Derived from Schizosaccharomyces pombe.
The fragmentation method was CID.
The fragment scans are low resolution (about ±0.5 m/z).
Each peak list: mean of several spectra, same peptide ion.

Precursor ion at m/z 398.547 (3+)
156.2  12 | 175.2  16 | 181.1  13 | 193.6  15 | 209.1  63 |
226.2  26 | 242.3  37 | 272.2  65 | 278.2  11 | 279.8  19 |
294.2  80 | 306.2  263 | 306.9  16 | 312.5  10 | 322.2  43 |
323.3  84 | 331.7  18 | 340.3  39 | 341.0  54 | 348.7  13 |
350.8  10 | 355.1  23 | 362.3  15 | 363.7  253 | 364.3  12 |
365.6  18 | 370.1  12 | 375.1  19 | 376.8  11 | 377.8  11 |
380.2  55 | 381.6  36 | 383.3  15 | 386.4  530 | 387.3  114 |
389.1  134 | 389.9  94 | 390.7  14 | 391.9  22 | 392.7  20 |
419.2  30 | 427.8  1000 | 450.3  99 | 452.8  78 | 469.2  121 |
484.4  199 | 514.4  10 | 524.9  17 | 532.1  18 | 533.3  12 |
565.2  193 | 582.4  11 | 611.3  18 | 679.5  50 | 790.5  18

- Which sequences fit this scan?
  EPIKDPQNPR
How sure: 99%

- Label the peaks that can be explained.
  y7 2+ at 427.8; y3 at 386.4; y5 2+ at 306.2; y6 2+ at 363.7; y8 2+ at 484.4; y3 M+1 at 387.3; b4-H2O at 450.3; y8 3+ or b3-NH3 at 323.3; b8-H2O 2+ at 452.8; y2 at 272.2; b2-H2O at 209.1; b6 2+ at 341.0; b3-H2O at 322.2; b3 at 340.3

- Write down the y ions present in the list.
  y2, y3, y5, y6, y7 and y8.

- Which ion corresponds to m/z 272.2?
  The peak at m/z 272.2 is y2: the last 2 residues (PR), charge 1+.

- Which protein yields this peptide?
  Nucleoporin nup189 (nup189, Q9UTK4), residues 923 to 932.

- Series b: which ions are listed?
  b3 and b6.